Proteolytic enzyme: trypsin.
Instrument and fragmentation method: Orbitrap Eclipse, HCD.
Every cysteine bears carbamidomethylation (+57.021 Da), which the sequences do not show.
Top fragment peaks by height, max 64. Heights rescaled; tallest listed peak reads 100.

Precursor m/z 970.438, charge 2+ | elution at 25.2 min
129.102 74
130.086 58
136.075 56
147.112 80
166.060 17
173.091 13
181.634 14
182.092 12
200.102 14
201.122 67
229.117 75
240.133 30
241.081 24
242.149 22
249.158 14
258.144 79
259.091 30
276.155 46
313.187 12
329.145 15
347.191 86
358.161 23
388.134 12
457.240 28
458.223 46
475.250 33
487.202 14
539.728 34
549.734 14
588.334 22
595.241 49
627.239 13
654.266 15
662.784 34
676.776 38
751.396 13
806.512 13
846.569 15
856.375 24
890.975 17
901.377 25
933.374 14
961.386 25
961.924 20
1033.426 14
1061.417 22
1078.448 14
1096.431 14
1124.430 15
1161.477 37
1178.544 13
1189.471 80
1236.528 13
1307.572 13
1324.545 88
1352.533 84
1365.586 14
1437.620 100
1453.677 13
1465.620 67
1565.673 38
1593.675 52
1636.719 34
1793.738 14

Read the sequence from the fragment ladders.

Neutral precursor mass: 1938.861 Da, from m/z 970.438 at charge 2+.

y series (read from the C-terminus; start 19.018, water plus a proton):
y1 147.112: +128.094 = K
y2 276.155: +129.043 = E
y3 347.191: +71.036 = A
y4 475.250: +128.059 = Q
y5 588.334: +113.084 = L/I
y6 751.396: +163.062 = Y
y? 1453.677: +702.281 = a gap of unknown composition
Intact peptide (MH+) less the final y ion: 486.19 = a gap of unknown composition

b ladder as read from the N-terminus, with a proton (1.007) as the base:
b2 229.117: +228.110 = a gap consistent with D + L/I, or E + V, or M + P
b3 358.161: +129.044 = E
b4 487.202: +129.041 = E
b? 901.377: +414.175 = a gap of unknown composition
b? 1061.417: +160.040 = C(+57.02)
b? 1189.471: +128.054 = Q
b? 1352.533: +163.062 = Y
b? 1465.620: +113.087 = L/I
b? 1593.675: +128.055 = Q
b? 1793.738: +200.063 = a gap consistent with A + E
From the end of the b ladder to the whole peptide (MH+, less water): 128.12 = K

From these steps alone: [gap 228.110]EE[gap 414.175]CQYLQAEK. Each L may be isoleucine.

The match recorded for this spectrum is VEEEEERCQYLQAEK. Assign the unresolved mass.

The gap of 228.110 is VE, calculated 228.111.
The gap of 414.175 is EER, calculated 414.186.
Peptide mass: 1938.863 Da (calculated).

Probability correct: 0.99
Fragment ions: 129.102 [y1-H2O], 130.086 [y1-NH3], 136.075 [immonium Y], 147.112 [y1], 200.102 [QA internal], 201.122 [a2], 229.117 [b2], 241.081 [EE-H2O internal], 242.149 [LQ internal], 258.144 [y2-H2O], 259.091 [EE internal], 276.155 [y2], 313.187 [LQA internal], 329.145 [QAE internal], 347.191 [y3], 358.161 [b3], 388.134 [EEE internal], 457.240 [y4-H2O], 458.223 [y4-NH3], 475.250 [y4], 487.202 [b4], 588.334 [y5], 595.241 [b9++], 676.776 [b10++], 751.396 [y6], 856.375 [y13++], 901.377 [b7], 961.924 [parent-NH3++], 1033.426 [a8], 1061.417 [b8], 1161.477 [a9], 1178.544 [y9-NH3], 1189.471 [b9], 1324.545 [a10], 1352.533 [b10], 1437.620 [a11], 1453.677 [y11], 1465.620 [b11], 1565.673 [y12-NH3], 1593.675 [b12], 1793.738 [b14]